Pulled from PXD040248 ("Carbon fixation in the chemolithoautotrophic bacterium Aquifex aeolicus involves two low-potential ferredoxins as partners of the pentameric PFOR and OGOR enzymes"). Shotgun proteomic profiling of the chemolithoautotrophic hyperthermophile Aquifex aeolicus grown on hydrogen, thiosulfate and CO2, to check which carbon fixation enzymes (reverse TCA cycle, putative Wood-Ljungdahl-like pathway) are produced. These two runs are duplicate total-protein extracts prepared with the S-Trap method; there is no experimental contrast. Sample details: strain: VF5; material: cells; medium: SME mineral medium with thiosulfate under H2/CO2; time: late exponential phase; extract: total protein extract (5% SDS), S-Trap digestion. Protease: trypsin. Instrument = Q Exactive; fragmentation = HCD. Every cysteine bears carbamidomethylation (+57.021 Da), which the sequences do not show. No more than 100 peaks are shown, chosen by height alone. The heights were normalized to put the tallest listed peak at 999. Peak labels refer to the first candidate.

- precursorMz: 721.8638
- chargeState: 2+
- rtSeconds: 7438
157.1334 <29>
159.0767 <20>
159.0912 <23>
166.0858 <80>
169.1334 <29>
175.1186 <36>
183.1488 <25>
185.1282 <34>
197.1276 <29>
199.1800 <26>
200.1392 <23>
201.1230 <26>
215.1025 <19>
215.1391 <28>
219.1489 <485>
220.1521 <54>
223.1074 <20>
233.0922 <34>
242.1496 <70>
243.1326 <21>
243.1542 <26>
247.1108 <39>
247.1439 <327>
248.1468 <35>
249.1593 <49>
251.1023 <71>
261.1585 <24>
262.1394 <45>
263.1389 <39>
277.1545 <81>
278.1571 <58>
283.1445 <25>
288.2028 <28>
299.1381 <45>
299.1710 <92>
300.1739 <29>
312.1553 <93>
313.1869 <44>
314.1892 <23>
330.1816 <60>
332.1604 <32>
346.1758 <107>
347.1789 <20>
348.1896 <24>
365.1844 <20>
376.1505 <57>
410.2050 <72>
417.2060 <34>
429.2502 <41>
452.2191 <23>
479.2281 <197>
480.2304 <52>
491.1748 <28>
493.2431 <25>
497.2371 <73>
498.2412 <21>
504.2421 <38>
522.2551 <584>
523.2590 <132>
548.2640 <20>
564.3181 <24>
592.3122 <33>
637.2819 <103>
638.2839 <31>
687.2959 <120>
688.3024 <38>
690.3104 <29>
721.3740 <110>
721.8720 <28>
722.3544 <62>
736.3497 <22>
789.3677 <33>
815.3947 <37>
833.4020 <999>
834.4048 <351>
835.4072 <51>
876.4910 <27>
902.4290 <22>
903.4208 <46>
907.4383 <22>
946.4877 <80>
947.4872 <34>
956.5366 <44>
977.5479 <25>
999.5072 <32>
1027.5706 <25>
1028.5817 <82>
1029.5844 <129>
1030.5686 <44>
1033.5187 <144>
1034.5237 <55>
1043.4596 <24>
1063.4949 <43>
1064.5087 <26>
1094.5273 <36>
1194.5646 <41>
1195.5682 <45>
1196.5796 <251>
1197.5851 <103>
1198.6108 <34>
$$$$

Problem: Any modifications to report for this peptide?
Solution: Nope.

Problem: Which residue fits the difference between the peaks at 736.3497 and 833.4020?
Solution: The peaks are 97.0523 apart, matching proline (P) with residue mass 97.0528.

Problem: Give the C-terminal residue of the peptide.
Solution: The residue is lysine (K).

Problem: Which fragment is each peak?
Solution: 262.1394 -> y2; 522.2551 -> y4; 637.2819 -> y5; 736.3497 -> y6; 833.4020 -> y7; 417.2060 -> y7^2+; 946.4877 -> y8; 1033.5187 -> y9; 1196.5796 -> y10; 247.1439 -> b2; 410.2050 -> b3; 497.2371 -> b4; 504.2421 -> y4-H2O; 815.3947 -> y7-H2O; 479.2281 -> b4-H2O; 592.3122 -> b5-H2O; 219.1489 -> a2; 169.1334 -> int(PV-CO); 197.1276 -> int(PV); 201.1230 -> int(SI); 215.1025 -> int(VD); 223.1074 -> int(YS-CO); 233.0922 -> int(YS-H2O); 251.1023 -> int(YS); 263.1389 -> int(VY); 312.1553 -> int(PVD); 376.1505 -> int(DPY); 491.1748 -> int(DPYD); 687.2959 -> int(PVDPYD); 220.1521 -> a2 M+1; 248.1468 -> b2 M+1; 480.2304 -> b4-H2O M+1; 498.2412 -> b4 M+1; 523.2590 -> y4 M+1; 638.2839 -> y5 M+1; 688.3024 -> int(PVDPYD) M+1; 834.4048 -> y7 M+1; 835.4072 -> y7 M+2; 947.4872 -> y8 M+1; 1034.5237 -> y9 M+1; 1197.5851 -> y10 M+1

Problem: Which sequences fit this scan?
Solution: {"FVYSIPVDPYDK": "high, 99%"}

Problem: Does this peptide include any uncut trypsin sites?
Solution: No, none.

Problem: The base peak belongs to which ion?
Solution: The ion at m/z 833.4020 is y7, corresponding to the last 7 residues (PVDPYDK), charge 1+.

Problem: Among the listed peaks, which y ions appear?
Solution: y2, y4, y5, y6, y7, y8, y9 and y10.

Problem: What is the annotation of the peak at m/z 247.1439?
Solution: mz=247.1439; ion=b2; description=the first 2 residues (FV), charge 1+